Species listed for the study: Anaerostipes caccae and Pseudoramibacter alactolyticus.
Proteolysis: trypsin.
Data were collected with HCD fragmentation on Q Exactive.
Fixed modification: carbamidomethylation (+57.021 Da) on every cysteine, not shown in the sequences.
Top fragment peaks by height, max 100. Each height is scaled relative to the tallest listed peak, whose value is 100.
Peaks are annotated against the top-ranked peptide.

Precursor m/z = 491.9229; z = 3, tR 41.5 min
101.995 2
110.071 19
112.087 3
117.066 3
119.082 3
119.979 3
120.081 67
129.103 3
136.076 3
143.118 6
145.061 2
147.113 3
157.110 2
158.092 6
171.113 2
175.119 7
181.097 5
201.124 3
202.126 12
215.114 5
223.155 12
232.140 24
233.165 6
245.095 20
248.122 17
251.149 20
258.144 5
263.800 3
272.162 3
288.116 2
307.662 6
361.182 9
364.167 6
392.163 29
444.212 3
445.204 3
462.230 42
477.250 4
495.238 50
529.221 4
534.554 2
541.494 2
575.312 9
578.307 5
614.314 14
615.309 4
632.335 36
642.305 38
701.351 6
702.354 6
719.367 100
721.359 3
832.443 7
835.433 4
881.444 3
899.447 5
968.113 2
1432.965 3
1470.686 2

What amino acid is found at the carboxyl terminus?
Residue: arginine (R).

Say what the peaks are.
175.119: y1 +R, 232.140: y2 +G, 361.182: y3 +E, 181.097: y3^2+, 462.230: y4 +T, 575.312: y5 +L, 632.335: y6 +G, 719.367: y7 +S, 832.443: y8 +L, 251.149: b2 +HL, 495.238: b4 +PM(ox), 248.122: b4^2+, 642.305: b5 +F, 899.447: b8 +LSG, 158.092: y1-NH3, 215.114: y2-NH3, 445.204: y4-NH3, 615.309: y6-NH3, 701.351: y7-H2O, 578.307: b5-CH4SO, 223.155: a2, 614.314: a5, 117.066: int SG-CO, 143.118: int GL-CO, 145.061: int SG, 171.113: int GL, 201.124: int LS, 245.095: int PM(ox), 258.144: int LSG, 272.162: int GLT, 392.163: int PM(ox)F, 110.071: imm. H, 112.087: imm. R-NH3, 120.081: imm. F

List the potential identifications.
HLPM(ox)FLSGLTEGR
ID confidence: 99%

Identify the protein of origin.
Putative iron-sulfur cluster-binding protein (HMP0721_2473, E6MKD7, Pseudoramibacter alactolyticus), residues 443 to 455.

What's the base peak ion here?
Assignment for m/z 719.367: y7, i.e. the last 7 residues (SGLTEGR), charge 1+.

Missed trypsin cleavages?
No missed sites.

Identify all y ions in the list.
y1, y2, y3, y4, y5, y6, y7 and y8.